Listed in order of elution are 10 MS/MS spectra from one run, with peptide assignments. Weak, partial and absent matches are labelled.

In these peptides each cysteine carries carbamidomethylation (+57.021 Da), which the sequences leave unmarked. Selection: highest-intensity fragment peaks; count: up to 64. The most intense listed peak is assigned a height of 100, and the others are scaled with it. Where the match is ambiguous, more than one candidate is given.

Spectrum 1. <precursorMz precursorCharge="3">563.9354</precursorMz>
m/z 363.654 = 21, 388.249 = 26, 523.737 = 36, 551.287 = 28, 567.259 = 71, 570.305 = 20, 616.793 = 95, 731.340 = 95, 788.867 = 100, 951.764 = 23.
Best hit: IDTQVSPEEMNDRR, 0.90
Formula: C67H112N22O27S
Calculated mass: 1688.7788 Da
Fragment matches: y13^2 at 788.867, y10^2 at 616.793, y12^2 at 731.340, y9^2 at 567.259, y8^2 at 523.737

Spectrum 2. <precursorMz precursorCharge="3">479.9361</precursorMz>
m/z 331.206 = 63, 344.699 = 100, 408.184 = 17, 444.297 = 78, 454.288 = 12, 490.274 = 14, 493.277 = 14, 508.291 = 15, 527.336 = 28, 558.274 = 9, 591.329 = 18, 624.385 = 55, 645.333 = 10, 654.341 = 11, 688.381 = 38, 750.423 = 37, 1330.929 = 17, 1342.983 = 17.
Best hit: KHLELEPM[+15.9949]IVGR, 0.90
Formula: C63H108N18O18S
Calculated mass: 1436.7810 Da
Fragment matches: y6^2 at 344.699, y4 at 444.297, y3 at 331.206, y6-CH4SO at 624.385, y6 at 688.381, b6 at 750.423, y5-CH4SO at 527.336, y5 at 591.329, b4 at 508.291, b4-H2O at 490.274, internal-HLEL at 493.277

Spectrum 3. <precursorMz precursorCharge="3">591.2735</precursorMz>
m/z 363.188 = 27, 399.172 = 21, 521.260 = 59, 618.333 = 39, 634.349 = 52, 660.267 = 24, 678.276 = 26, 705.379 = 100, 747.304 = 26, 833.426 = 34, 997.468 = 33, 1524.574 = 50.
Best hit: QSAEFDSSSQAISASEK, 0.90
Formula: C72H114N20O32
Calculated mass: 1770.7908 Da
Fragment matches: y7 at 705.379, y5 at 521.260, y6 at 634.349, y8 at 833.426, y3 at 363.188, b7-H2O at 747.304, b6 at 678.276, b6-H2O at 660.267

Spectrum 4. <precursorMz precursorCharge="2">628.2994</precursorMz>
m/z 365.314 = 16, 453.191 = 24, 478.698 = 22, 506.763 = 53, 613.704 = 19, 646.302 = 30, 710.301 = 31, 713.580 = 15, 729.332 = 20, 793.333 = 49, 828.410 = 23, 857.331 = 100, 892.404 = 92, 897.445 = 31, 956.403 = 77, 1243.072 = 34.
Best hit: VSIVM[+15.9949]EQMM[+15.9949]R, 0.50; or VSIVM[+15.9949]EQM[+15.9949]MR, 0.40
Localization is not certain.
Fragment matches for the leading candidate: y6 at 857.331, y7-CH4SO at 892.404, y7 at 956.403, y6-CH4SO at 793.333, y5 at 710.301, y5-CH4SO at 646.302, y3 at 453.191, y7^2 at 478.698

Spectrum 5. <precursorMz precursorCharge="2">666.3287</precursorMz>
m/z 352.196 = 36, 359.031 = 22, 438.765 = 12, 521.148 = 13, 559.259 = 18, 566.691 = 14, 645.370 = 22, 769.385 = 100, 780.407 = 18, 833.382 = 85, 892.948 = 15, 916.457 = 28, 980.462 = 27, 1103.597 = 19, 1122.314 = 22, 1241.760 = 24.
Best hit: LTHFPEM[+15.9949]LDGR, 0.90
Formula: C58H90N16O18S
Calculated mass: 1330.6340 Da
Fragment matches: y7-CH4SO at 769.385, y7 at 833.382, b3 at 352.196, y8-CH4SO at 916.457, y8 at 980.462, y9^2 at 559.259

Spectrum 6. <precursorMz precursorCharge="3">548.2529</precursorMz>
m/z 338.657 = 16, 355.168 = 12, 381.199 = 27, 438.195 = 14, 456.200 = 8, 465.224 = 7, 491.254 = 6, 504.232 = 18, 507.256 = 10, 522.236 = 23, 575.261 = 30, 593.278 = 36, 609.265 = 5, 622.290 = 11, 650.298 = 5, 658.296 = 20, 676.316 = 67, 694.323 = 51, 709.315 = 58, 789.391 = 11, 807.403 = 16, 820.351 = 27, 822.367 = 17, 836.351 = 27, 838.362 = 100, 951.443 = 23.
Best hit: unassigned

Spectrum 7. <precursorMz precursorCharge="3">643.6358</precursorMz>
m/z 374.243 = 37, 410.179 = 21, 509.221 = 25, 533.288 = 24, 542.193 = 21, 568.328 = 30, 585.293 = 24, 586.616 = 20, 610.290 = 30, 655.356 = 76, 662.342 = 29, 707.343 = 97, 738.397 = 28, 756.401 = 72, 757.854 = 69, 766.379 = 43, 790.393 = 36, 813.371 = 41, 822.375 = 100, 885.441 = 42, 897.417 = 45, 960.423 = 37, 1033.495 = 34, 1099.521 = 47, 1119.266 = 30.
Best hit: DGIETHLMM[+15.9949]ETSGHGAVK, 0.95
Formula: C79H129N23O29S2
Calculated mass: 1927.8768 Da
Fragment matches: y15^2 at 822.375, y13^2 at 707.343, y7 at 655.356, y8 at 756.401, y14^2 at 757.854, y11-CH4SO at 1099.521, b8 at 897.417, b7 at 766.379, y9 at 885.441, y15-H2O^2 at 813.371, y4 at 374.243, y6 at 568.328, y8-H2O at 738.397

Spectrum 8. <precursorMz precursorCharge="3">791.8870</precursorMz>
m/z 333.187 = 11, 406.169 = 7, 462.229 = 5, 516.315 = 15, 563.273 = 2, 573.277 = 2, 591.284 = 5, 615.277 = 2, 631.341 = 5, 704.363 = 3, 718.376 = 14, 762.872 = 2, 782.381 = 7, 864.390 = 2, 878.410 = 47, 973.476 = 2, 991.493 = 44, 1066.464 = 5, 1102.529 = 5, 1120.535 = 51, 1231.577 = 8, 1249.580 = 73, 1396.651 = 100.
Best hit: not identified

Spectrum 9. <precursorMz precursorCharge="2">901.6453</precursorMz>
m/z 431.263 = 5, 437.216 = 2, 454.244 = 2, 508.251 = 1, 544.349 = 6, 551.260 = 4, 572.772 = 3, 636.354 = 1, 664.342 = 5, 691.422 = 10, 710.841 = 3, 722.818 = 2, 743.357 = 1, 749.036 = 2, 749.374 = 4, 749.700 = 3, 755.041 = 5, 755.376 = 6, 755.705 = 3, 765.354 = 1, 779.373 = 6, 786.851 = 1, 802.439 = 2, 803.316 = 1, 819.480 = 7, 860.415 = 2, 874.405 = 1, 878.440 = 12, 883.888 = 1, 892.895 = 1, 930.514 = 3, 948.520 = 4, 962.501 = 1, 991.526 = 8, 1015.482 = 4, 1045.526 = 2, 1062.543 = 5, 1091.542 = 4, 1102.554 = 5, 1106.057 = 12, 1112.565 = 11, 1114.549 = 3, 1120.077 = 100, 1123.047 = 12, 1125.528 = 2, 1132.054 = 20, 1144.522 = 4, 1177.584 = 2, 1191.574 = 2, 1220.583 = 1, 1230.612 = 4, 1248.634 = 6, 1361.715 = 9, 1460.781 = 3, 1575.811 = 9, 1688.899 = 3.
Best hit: unidentified

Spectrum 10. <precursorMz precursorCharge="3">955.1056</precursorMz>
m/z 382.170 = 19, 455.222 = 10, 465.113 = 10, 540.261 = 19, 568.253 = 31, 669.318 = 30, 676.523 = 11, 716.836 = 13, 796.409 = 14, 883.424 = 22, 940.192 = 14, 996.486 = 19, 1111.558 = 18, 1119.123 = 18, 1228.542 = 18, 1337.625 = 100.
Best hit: [-17.0265]-QVGGGWLAQDSDDLTPEDISFNSVSDK, 0.60
Fragment matches: y12 at 1337.625, b6 at 568.253, y12^2 at 669.318, y8 at 883.424, a6 at 540.261, b5 at 382.170, y9 at 996.486

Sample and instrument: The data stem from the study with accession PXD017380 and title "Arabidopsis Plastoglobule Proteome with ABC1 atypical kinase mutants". The biological source of the sample is Arabidopsis thaliana. Sample details: strain: Col-0; time: 2.5 weeks growth; medium: soil, 16 hour photoperiod. Protease for the digest: trypsin. Source instrument: Q Exactive.